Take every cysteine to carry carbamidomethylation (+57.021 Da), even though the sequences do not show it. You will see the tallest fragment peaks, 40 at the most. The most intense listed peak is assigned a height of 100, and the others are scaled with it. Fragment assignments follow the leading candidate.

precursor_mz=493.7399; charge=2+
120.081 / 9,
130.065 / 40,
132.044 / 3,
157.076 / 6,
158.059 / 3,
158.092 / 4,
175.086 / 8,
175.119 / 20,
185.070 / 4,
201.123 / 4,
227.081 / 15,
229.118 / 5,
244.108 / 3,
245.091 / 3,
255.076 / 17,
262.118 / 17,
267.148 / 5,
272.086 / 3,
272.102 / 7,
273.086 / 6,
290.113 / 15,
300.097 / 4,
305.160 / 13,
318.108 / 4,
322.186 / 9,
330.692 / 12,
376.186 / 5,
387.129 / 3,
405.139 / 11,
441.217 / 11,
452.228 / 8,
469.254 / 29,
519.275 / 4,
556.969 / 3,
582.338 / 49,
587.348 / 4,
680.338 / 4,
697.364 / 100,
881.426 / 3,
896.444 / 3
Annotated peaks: y1 175.119, y2 322.186, y3 469.254, y4 582.338, y5 697.364, b2 290.113, b3 405.139, y1-17 158.092, y2-17 305.160, y3-17 452.228, y5-17 680.338, y6-18 881.426, y6-18^2 441.217, b2-18 272.102, b3-18 387.129, a2 262.118, int(DI-28) 201.123, int(DI) 229.118, int(W(+15.99)D) 318.108, int(DIF) 376.186, imm F 120.081
Possible identities:
1. SW(+15.99)DIFFR: 0.75
Observed mass: 985.465 Da

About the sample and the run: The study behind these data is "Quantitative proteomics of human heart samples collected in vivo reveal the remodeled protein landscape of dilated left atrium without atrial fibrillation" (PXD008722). The sample analysed here came from Homo sapiens. Protein cleavage by trypsin. Acquisition: HCD on Q Exactive.